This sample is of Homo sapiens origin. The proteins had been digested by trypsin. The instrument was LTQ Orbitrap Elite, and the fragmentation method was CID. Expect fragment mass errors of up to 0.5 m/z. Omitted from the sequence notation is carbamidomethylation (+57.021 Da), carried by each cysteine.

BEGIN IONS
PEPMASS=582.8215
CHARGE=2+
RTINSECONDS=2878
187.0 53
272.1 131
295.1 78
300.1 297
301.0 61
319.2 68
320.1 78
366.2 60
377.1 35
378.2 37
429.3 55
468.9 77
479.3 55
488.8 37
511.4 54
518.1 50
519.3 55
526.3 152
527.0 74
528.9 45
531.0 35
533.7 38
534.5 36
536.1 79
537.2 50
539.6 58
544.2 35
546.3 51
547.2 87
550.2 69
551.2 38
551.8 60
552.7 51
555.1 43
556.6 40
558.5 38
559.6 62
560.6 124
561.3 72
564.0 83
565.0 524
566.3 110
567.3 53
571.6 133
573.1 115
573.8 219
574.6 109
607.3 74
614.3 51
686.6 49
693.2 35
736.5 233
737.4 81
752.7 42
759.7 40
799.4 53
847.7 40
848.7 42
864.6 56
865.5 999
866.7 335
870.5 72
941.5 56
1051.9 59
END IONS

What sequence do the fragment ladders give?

The uncharged mass of the precursor at m/z 582.8215 (2+) is 1163.628 Da.

y-ion ladder, read starting at the C-terminus, from H2O plus a proton (19.018):
y ion 295.1: +276.1 = a gap, perhaps E + F, or E + M(+15.99), or L/I + Y
y ion 366.2: +71.1 = A
y ion 479.3: +113.1 = L/I
y ion 607.3: +128.0 = K/Q
y ion 736.5: +129.2 = E
y ion 865.5: +129.0 = E
From: last y ion; to: whole peptide (MH+); difference: 299.1 = a gap, perhaps L/I + W

We read the b series from the N-terminus, starting from a proton (1.007):
b2 300.1: +299.1 = a gap, perhaps L/I + W
b3 429.3: +129.2 = E
b4 558.5: +129.2 = E
b6 799.4: +240.9 = a gap, perhaps K/Q + L/I
b7 870.5: +71.1 = A
b8 941.5: +71.0 = A
End of the b ladder to MH+ - H2O: 205.1 = an unassigned stretch

Reading, N- to C-terminus: (299.1 Da)EE(K/Q)LAA(205.1 Da) (unresolved stretches are given as masses). Any L could be I.

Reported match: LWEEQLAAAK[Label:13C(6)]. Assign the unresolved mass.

- LW: calculated 299.163, observed 299.1
- AK[Label:13C(6)]: calculated 205.152, observed 205.1
Its calculated mass is 1163.628 Da, and the precursor gives 1163.628.

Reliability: 99%
Identified fragments:
ion	m/z
a2	272.1
y3	295.1
b2	300.1
y4	366.2
b3	429.3
y5	479.3
y9^2	526.3
b4	558.5
precursor-H2O^2	573.8
y6	607.3
y7	736.5
y7 M+1	737.4
b6	799.4
y8	865.5
y8 M+1	866.7
b7	870.5
b8	941.5